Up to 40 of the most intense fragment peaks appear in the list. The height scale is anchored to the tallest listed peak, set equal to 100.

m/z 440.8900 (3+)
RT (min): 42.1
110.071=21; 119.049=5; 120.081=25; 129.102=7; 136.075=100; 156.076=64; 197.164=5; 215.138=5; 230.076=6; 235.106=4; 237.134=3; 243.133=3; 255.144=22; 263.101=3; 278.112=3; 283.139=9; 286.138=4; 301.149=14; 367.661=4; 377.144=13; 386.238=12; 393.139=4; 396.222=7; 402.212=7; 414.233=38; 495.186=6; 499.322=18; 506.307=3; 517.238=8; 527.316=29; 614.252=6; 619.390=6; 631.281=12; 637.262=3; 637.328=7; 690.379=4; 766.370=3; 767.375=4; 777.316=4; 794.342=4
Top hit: KGDILYNDFVH [secure]
Mods: none; Monoisotopic mass: 1319.6510 Da; Precursor error: -2.1 ppm; Intensity explained: 88%; Cleavages seen: 8 of 10; Protein: Myosin regulatory light polypeptide 9-like (LOC116288977, A0A6P8H882); Precursor neutral mass: 1319.648 Da; Order not shown by the fragments: K1-D3
What each peak is: 136.075 -> Y immonium, 156.076 -> y1, 414.233 -> b4, 527.316 -> b5, 120.081 -> F immonium, 255.144 -> y2, 110.071 -> H immonium, 499.322 -> a5, 301.149 -> b3, 377.144 -> internal NDF, 386.238 -> a4, 631.281 -> y5, 283.139 -> b3-H2O, 517.238 -> y4, 396.222 -> b4-H2O, 402.212 -> y3, 230.076 -> internal ND, 614.252 -> y5-NH3, 794.342 -> y6, 286.138 -> internal GDI, 235.106 -> internal DF-CO, 393.139 -> internal YND, 690.379 -> b6, 777.316 -> y6-NH3, 237.134 -> y2-H2O, 263.101 -> internal DF, 278.112 -> internal YN

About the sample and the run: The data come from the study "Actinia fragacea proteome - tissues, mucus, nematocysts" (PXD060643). Organism: Actinia fragacea. Experimental condition: extract: SDT buffer protein extract, trypsin digest. The protease here was trypsin. Measured on Q Exactive HF (HCD).